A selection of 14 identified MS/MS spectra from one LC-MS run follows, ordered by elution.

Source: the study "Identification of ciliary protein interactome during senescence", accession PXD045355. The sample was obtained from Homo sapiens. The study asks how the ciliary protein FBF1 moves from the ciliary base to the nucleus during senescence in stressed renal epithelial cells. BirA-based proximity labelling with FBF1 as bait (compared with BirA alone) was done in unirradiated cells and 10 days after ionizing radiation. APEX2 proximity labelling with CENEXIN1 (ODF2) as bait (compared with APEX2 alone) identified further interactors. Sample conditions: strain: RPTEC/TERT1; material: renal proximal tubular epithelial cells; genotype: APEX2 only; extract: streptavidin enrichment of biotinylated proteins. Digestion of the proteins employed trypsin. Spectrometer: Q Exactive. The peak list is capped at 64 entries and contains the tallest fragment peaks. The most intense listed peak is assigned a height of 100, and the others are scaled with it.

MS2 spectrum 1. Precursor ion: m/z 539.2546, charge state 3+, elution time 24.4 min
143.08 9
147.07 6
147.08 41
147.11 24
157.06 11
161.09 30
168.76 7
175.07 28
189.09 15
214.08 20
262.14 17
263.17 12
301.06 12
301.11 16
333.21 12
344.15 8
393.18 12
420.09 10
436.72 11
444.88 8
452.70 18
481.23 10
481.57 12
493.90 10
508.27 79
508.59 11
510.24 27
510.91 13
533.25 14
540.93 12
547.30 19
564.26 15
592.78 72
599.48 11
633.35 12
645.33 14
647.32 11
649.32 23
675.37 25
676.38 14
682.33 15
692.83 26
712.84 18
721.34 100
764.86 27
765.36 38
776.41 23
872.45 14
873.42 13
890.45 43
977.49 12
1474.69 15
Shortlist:
1. SSGSLGHRPSQEMDK - 0.99
Matched intensity: 51%
Backbone bonds with an ion: 9 of 14
From protein: Centrosomal protein of 170 kDa (CEP170, Q5SW79)
Measured neutral mass: 1614.742 Da
Order taken from the database: H7-E12
Interpreted peaks:
147.11  y1
262.14  y2
393.18  y3
564.26  y9(2+)
592.78  y10(2+)
649.32  y11(2+)
692.83  y12(2+)
721.34  y13(2+)
481.23  y13(3+)
764.86  y14(2+)
510.24  y14(3+)
175.07  b2
712.84  y13-NH3(2+)
157.06  b2-H2O
214.08  b3-H2O
301.11  b4-H2O
765.36  b8-NH3
147.08  a2
533.25  precursor-H2O(3+)
481.57  y13(3+)+i

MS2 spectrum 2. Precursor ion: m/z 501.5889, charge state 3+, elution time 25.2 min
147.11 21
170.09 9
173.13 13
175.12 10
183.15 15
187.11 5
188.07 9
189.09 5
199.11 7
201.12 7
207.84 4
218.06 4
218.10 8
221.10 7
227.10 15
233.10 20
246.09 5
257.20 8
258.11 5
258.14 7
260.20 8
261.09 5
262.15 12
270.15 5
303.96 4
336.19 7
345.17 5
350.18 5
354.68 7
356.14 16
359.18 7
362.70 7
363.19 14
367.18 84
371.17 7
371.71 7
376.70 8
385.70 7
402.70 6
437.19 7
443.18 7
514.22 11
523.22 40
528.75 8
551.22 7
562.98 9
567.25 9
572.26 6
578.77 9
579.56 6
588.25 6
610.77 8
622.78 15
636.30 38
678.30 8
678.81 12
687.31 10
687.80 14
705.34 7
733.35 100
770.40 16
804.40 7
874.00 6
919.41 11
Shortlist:
1. KKPEESAPLC[+57.0215]SEK - 0.99
Matched intensity: 53%
Backbone bonds with an ion: 7 of 12
From protein: Kinesin-like protein KIF24 (KIF24, Q5T7B8)
Measured neutral mass: 1501.745 Da
Order taken from the database: P3-S6, S11-E12
Interpreted peaks:
147.11  y1
363.19  y3
523.22  y4
636.30  y5
733.35  y6
367.18  y6(2+)
804.40  y7
402.70  y7(2+)
257.20  b2
350.18  b6(2+)
770.40  b7
385.70  b7(2+)
258.14  y2-H2O
345.17  y3-H2O
376.70  b7-H2O(2+)
199.11  internal PE-CO
227.10  internal PE
356.14  internal PEE
371.17  internal PLC[+57.0215]
443.18  internal PEES

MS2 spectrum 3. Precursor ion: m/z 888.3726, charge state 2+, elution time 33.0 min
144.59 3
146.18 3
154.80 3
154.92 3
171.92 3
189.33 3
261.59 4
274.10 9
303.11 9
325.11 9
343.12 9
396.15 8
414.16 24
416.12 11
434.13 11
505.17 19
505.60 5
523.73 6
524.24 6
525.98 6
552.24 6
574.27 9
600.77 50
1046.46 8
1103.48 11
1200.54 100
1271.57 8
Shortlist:
1. [+42.0106]-SGSC[+57.0215]AAPGPGSGSSPAAC[+57.0215]R - 0.90
Matched intensity: 76%
Backbone bonds with an ion: 7 of 18
From protein: DENN domain-containing protein 5B (DENND5B, Q6ZUT9)
Measured neutral mass: 1774.731 Da
Order taken from the database: S1-S3, P9-S14, P15-R19
Interpreted peaks:
574.27  y5
1046.46  y11
523.73  y11(2+)
1103.48  y12
552.24  y12(2+)
1200.54  y13
600.77  y13(2+)
1271.57  y14
274.10  b3
434.13  b4
505.17  b5
416.12  b4-H2O
303.11  internal C[+57.0215]AA
524.24  y11(2+)+i

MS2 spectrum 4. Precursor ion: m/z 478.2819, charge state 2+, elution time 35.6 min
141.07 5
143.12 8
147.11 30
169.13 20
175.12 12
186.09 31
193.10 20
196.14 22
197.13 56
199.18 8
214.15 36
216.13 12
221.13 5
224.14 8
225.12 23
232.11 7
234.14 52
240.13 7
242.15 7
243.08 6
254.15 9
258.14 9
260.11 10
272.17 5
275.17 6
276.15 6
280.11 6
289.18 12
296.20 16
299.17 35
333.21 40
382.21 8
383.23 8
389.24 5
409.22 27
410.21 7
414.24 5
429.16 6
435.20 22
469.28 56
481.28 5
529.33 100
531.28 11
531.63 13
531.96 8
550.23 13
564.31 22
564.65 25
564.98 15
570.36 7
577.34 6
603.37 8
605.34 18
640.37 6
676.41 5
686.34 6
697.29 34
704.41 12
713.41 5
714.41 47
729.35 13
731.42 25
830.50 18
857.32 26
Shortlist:
1. QLGQPVVSK - 0.99
Matched intensity: 58%
Backbone bonds with an ion: 6 of 8
From protein: Myosin light chain kinase, smooth muscle (MYLK, Q15746)
Measured neutral mass: 954.549 Da
Order taken from the database: Q1-L2, P5-V6
Interpreted peaks:
147.11  y1
234.14  y2
333.21  y3
529.33  y5
714.41  y7
242.15  b2
299.17  b3
216.13  y2-H2O
640.37  y6-NH3
224.14  b2-H2O
225.12  b2-NH3
409.22  b4-H2O
605.34  b6-H2O
704.41  b7-H2O
214.15  a2
469.28  precursor-H2O(2+)
169.13  internal PV-CO
186.09  internal GQ
197.13  internal PV
296.20  internal PVV
382.21  internal GQPV
383.23  internal PVVS

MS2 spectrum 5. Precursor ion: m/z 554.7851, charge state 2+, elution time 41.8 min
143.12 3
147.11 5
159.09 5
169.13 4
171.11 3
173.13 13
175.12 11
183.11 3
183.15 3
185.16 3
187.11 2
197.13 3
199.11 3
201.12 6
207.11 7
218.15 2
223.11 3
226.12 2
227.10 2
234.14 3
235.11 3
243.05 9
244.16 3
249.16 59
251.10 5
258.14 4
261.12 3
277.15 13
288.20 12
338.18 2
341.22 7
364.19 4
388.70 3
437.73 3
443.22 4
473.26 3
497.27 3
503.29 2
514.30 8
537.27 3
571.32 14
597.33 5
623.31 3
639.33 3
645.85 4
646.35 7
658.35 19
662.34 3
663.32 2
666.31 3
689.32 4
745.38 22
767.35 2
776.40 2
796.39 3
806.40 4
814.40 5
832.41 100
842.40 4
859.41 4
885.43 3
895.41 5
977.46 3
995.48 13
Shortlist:
1. LYSSSGPELR - 0.99
Matched intensity: 62%
Backbone bonds with an ion: 8 of 9
From protein: FH1/FH2 domain-containing protein 1 (FHOD1, Q9Y613)
Measured neutral mass: 1107.556 Da
Order taken from the database: P7-E8
Interpreted peaks:
175.12  y1
288.20  y2
514.30  y4
571.32  y5
658.35  y6
745.38  y7
832.41  y8
995.48  y9
277.15  b2
364.19  b3
497.27  y4-NH3
814.40  y8-H2O
977.46  y9-H2O
249.16  a2
199.11  internal PE-CO
223.11  internal YS-CO
227.10  internal PE
251.10  internal YS

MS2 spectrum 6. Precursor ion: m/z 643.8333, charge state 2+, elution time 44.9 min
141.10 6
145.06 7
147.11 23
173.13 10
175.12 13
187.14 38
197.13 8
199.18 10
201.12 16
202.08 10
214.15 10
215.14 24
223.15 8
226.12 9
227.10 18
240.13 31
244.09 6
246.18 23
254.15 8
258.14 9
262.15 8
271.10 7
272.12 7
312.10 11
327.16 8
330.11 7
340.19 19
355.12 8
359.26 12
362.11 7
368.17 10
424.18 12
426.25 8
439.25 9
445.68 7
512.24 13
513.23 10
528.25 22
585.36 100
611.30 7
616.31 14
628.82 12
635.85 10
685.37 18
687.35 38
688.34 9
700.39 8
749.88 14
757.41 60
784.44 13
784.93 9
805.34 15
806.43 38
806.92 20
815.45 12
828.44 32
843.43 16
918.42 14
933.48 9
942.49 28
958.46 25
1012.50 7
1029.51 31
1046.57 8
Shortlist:
1. GSLSNAGDPEIVK - 0.99
Matched intensity: 41%
Backbone bonds with an ion: 10 of 12
From protein: Nardilysin (NRDC, O43847)
Measured neutral mass: 1285.652 Da
Order taken from the database: G1-S2, P9-E10
Interpreted peaks:
147.11  y1
246.18  y2
359.26  y3
585.36  y5
700.39  y6
757.41  y7
828.44  y8
942.49  y9
1029.51  y10
145.06  b2
258.14  b3
1012.50  y10-NH3
240.13  b3-H2O
327.16  b4-H2O
513.23  b6-NH3
244.09  internal AGD
340.19  internal PEI
439.25  internal PEIV

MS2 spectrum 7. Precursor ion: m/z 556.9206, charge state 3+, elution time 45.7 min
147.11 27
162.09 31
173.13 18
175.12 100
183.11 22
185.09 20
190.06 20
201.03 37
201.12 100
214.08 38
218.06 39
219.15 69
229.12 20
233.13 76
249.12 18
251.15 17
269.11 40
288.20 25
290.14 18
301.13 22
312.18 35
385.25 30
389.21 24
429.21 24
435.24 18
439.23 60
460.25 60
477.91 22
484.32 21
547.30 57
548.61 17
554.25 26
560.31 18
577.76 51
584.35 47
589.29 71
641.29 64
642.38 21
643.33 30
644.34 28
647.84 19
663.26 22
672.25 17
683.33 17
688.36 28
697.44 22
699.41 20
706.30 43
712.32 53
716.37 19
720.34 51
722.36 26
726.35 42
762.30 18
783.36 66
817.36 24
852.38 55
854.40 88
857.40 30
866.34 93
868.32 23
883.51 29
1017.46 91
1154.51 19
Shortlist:
1. GC[+57.0215]SPLHYAAASDTYR - 0.99
Matched intensity: 31%
Backbone bonds with an ion: 10 of 14
From protein: Serine/threonine-protein phosphatase 6 regulatory ankyrin repeat subunit C (ANKRD52, Q8NB46)
Measured neutral mass: 1667.740 Da
Order taken from the database: G1-C2, S3-L5, T13-Y14
Interpreted peaks:
175.12  y1
439.23  y3
554.25  y4
641.29  y5
712.32  y6
783.36  y7
854.40  y8
1017.46  y9
1154.51  y10
577.76  y10(2+)
726.35  y13(2+)
218.06  b2
190.06  a2
435.24  internal SPLH

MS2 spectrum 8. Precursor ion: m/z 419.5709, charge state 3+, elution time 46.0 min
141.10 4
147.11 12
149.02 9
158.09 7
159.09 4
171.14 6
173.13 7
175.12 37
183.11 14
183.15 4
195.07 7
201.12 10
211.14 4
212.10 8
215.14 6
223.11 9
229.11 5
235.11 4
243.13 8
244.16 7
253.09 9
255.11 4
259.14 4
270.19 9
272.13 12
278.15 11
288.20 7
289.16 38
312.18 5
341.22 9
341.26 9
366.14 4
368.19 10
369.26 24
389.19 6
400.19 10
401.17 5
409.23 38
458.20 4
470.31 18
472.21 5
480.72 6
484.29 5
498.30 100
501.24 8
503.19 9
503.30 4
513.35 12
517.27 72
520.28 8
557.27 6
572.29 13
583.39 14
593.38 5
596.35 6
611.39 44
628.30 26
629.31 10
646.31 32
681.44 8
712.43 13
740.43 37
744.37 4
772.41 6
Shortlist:
1. RIVELEVENR - 0.99
Matched intensity: 61%
Backbone bonds with an ion: 7 of 9
From protein: Microtubule cross-linking factor 2 (MTCL2, O94964)
Measured neutral mass: 1255.691 Da
Order taken from the database: R1-I2, V7-E8
Interpreted peaks:
175.12  y1
289.16  y2
517.27  y4
259.14  y4(2+)
646.31  y5
270.19  b2
369.26  b3
498.30  b4
611.39  b5
740.43  b6
158.09  y1-NH3
272.13  y2-NH3
400.19  y3-H2O
401.17  y3-NH3
628.30  y5-H2O
593.38  b5-H2O
341.26  a3
470.31  a4
583.39  a5
712.43  a6
215.14  internal EL-CO
243.13  internal EL

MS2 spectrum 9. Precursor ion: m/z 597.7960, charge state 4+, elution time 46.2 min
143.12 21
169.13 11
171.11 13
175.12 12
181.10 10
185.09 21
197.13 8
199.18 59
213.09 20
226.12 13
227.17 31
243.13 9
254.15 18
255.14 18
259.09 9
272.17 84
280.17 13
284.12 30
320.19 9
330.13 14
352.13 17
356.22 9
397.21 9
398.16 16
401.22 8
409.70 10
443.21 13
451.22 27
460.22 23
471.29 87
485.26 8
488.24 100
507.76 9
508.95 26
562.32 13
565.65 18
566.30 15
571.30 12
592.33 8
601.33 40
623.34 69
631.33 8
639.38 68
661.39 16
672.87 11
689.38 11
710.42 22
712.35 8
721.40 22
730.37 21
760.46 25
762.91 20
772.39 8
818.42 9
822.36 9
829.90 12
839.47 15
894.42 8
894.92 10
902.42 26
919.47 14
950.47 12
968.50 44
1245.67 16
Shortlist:
1. DPALC[+57.0215]QHKPLTPQGDELSEPR - 0.99
Matched intensity: 33%
Backbone bonds with an ion: 12 of 20
From protein: Ubiquitin carboxyl-terminal hydrolase 32 (USP32, Q8NFA0)
Measured neutral mass: 2387.155 Da
Order taken from the database: D1-P2, C5-T11, P12-Q13
Interpreted peaks:
175.12  y1
272.17  y2
401.22  y3
488.24  y4
601.33  y5
730.37  y6
902.42  y8
213.09  b2
284.12  b3
397.21  b4
631.33  b11(2+)
772.39  b14(2+)
829.90  b15(2+)
894.42  b16(2+)
255.14  y2-NH3
712.35  y6-H2O
185.09  a2
398.16  internal PQGD
894.92  b16(2+)+i

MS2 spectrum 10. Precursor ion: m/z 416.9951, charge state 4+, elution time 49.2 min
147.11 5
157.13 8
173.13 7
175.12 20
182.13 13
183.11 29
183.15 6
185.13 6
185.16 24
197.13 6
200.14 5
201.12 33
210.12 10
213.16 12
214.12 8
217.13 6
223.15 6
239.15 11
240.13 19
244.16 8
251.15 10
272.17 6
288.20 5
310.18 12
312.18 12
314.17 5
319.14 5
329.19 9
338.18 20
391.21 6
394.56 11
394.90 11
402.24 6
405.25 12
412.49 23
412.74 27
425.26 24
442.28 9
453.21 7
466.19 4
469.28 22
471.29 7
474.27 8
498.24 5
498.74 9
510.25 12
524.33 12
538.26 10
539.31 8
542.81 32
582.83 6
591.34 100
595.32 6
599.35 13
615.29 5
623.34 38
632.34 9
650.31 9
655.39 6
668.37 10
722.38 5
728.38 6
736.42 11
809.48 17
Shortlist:
1. QVQKPFLRPELGPR - 0.99
Matched intensity: 40%
Backbone bonds with an ion: 10 of 13
From protein: Ubiquitin conjugation factor E4 B (UBE4B, O95155)
Measured neutral mass: 1663.951 Da
Order taken from the database: Q1-Q3, P9-E10
Interpreted peaks:
175.12  y1
272.17  y2
329.19  y3
442.28  y4
668.37  y6
412.74  y7(2+)
469.28  y8(2+)
542.81  y9(2+)
591.34  y10(2+)
394.56  y10(3+)
655.39  y11(2+)
582.83  y10-NH3(2+)
210.12  b2-H2O
338.18  b3-H2O
539.31  b9-NH3(2+)
200.14  a2
412.49  precursor-H2O(4+)
394.90  y10(3+)+i

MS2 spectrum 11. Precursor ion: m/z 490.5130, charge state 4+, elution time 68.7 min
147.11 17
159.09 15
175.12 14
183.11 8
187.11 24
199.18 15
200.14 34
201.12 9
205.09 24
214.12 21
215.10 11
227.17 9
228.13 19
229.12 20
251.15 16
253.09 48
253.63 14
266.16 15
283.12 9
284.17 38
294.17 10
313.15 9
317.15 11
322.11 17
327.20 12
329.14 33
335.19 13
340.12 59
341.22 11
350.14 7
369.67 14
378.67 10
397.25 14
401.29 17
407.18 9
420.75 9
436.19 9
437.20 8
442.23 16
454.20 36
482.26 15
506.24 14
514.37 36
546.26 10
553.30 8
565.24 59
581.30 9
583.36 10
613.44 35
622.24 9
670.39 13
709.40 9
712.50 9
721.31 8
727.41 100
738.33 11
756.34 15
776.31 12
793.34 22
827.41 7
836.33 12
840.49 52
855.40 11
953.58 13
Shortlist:
1. DHSPQLDVNLLGSSVIHK - 0.99
Matched intensity: 63%
Backbone bonds with an ion: 12 of 17
From protein: Actin filament-associated protein 1-like 2 (AFAP1L2, Q8N4X5)
Measured neutral mass: 1958.023 Da
Order taken from the database: D1-H2, P4-Q5, L6-D7, V8-N9, S14-V15
Interpreted peaks:
147.11  y1
284.17  y2
397.25  y3
583.36  y5
670.39  y6
727.41  y7
840.49  y8
420.75  y8(2+)
953.58  y9
253.09  b2
340.12  b3
565.24  b5
283.12  b5(2+)
793.34  b7
266.16  y2-H2O
709.40  y7-H2O
322.11  b3-H2O
187.11  internal SV
199.18  internal LL-CO
200.14  internal NL-CO
201.12  internal LD-CO
214.12  internal VN
215.10  internal DV
227.17  internal LL
228.13  internal NL
229.12  internal LD
251.15  internal IH
313.15  internal SPQ
327.20  internal VNL
329.14  internal DVN
341.22  internal NLL
442.23  internal LDVN

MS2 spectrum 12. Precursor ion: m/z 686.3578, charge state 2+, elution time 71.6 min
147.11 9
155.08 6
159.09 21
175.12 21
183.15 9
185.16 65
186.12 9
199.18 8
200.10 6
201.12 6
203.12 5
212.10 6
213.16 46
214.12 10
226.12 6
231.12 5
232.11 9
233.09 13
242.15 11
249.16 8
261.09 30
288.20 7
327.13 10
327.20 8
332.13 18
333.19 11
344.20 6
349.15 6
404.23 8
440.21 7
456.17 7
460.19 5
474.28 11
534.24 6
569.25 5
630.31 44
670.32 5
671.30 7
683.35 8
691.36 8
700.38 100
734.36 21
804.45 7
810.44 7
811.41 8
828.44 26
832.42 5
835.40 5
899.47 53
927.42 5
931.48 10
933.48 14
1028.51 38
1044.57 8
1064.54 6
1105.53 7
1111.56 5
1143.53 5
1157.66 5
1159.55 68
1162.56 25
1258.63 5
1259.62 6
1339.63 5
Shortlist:
1. LVMEAQPEWLR - 0.99
Matched intensity: 61%
Backbone bonds with an ion: 9 of 10
From protein: Protein bicaudal D homolog 2 (BICD2, Q8TD16)
Measured neutral mass: 1370.701 Da
Order taken from the database: P7-E8
Interpreted peaks:
175.12  y1
288.20  y2
474.28  y3
700.38  y5
828.44  y6
899.47  y7
1028.51  y8
1159.55  y9
1258.63  y10
213.16  b2
344.20  b3
683.35  y5-NH3
811.41  y6-NH3
185.16  a2
200.10  internal AQ
203.12  internal VM-CO
226.12  internal QP
231.12  internal VM
233.09  internal ME-CO
261.09  internal ME
332.13  internal MEA
460.19  internal MEAQ
159.09  Imm-W

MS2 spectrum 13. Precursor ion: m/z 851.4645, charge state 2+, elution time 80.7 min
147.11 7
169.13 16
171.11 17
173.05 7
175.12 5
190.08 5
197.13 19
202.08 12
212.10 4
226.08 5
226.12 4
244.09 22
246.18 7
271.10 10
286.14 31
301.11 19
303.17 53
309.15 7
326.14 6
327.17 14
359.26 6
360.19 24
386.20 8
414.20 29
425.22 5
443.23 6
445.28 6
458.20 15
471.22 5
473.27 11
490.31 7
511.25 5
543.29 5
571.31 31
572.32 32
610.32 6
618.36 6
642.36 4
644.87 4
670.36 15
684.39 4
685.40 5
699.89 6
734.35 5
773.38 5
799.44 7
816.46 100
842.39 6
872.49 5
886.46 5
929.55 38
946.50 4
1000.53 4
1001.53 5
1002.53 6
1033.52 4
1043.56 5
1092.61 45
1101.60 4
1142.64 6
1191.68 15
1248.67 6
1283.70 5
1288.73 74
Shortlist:
1. LGDQPVYLPTQMLVK - 0.99
Matched intensity: 69%
Backbone bonds with an ion: 12 of 14
From protein: Tyrosine-protein kinase receptor UFO (AXL, P30530)
Measured neutral mass: 1700.914 Da
Order taken from the database: L1-G2, P9-T10
Interpreted peaks:
147.11  y1
246.18  y2
359.26  y3
490.31  y4
618.36  y5
816.46  y7
929.55  y8
1092.61  y9
1191.68  y10
1288.73  y11
644.87  y11(2+)
171.11  b2
286.14  b3
414.20  b4
511.25  b5
610.32  b6
773.38  b7
886.46  b8
473.27  y4-NH3
799.44  y7-NH3
699.89  y12-H2O(2+)
386.20  a4
169.13  internal PV-CO
173.05  internal GD
197.13  internal PV
226.12  internal QP
244.09  internal DQ
301.11  internal GDQ
309.15  internal PTQ-H2O
327.17  internal PTQ
360.19  internal PVY
458.20  internal PTQM
670.36  internal PTQMLV

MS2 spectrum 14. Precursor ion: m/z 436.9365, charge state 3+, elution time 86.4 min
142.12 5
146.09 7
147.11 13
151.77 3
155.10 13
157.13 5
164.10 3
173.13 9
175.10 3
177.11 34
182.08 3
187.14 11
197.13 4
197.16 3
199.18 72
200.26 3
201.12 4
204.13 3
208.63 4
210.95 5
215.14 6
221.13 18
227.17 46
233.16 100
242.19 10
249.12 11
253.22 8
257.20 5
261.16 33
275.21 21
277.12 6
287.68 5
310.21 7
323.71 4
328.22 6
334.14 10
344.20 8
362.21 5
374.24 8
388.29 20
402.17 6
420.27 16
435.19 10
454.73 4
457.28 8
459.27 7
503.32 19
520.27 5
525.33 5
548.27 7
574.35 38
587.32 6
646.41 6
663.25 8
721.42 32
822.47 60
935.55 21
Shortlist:
1. FLLLTFADLKK - 0.99
Matched intensity: 74%
Backbone bonds with an ion: 9 of 10
From protein: Ubiquitin-like modifier-activating enzyme ATG7 (ATG7, O95352)
Measured neutral mass: 1307.788 Da
Order taken from the database: F1-L2
Interpreted peaks:
147.11  y1
275.21  y2
388.29  y3
503.32  y4
574.35  y5
287.68  y5(2+)
721.42  y6
822.47  y7
935.55  y8
261.16  b2
374.24  b3
257.20  y2-H2O
459.27  y8-H2O(2+)
233.16  a2
187.14  internal LT-CO
197.13  internal LT-H2O
199.18  internal LL-CO
215.14  internal LT
221.13  internal TF-CO
227.17  internal LL
242.19  internal LK
249.12  internal TF
310.21  internal LLT-H2O
328.22  internal LLT
334.14  internal FAD
435.19  internal TFAD